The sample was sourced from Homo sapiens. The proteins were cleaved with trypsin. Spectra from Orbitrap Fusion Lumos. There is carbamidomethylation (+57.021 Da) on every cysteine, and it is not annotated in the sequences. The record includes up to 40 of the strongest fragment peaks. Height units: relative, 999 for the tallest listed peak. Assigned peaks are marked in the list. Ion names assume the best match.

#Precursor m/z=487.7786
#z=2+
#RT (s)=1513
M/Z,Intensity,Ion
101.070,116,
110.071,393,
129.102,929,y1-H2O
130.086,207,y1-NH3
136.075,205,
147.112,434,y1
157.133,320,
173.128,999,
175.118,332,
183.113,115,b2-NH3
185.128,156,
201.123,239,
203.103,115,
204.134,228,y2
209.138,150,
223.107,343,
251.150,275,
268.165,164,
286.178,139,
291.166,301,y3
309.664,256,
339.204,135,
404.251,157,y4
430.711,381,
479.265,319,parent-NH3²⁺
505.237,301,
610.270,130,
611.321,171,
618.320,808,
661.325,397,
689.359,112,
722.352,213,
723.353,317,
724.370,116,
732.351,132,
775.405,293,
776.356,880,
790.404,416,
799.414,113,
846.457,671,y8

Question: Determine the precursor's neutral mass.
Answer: Mass (neutral) 973.543 Da, computed as (m/z − 1.00728) × 2.

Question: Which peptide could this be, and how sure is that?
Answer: KAELEISGK [firm]

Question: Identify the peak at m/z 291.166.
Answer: Ion y3 is the peak at m/z 291.166: the last 3 residues (SGK), charge 1+.

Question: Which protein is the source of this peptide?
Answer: Sickle tail protein homolog (KIAA1217, Q5T5P2), residues 680 to 688.

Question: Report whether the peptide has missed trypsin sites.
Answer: Cleavage did not occur after K1; the total is 1.